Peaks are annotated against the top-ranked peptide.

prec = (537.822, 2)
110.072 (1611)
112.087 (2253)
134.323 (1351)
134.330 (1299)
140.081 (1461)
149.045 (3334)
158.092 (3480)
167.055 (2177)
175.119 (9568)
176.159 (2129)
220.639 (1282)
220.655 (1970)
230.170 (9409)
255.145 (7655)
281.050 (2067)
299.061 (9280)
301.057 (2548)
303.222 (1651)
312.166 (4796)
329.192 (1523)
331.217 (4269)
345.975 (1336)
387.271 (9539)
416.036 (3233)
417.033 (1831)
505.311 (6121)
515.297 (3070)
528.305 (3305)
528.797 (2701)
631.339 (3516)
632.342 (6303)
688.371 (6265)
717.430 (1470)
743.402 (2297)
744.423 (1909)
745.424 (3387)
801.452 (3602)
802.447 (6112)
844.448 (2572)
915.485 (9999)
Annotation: 112.087 [Imm-R-NH3], 158.092 [y(1)-NH3+], 175.119 [y(1)+], 230.170 [whole tag], 303.222 [a(1)+], 331.217 [b(1)+], 387.271 [y(3)+], 631.339 [y(5)+], 688.371 [b(4)+], 744.423 [y(6)+], 801.452 [b(5)+]
Possible identities: {"[TMT6plex]-TIEN[Deamidated]LVR": 0.99}
Monoisotopic mass: 1073.6284 Da
Backbone bonds with an ion: 5 of 6
Neutral mass: 1073.629 Da
Residues whose order the peaks leave open: E3-N4

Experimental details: Origin (species): Oceanidesulfovibrio marinus. Recorded for this sample: run type: fraction series; strain: CS1; material: cells. Digested with trypsin. Spectra were recorded on Q Exactive Plus using HCD fragmentation.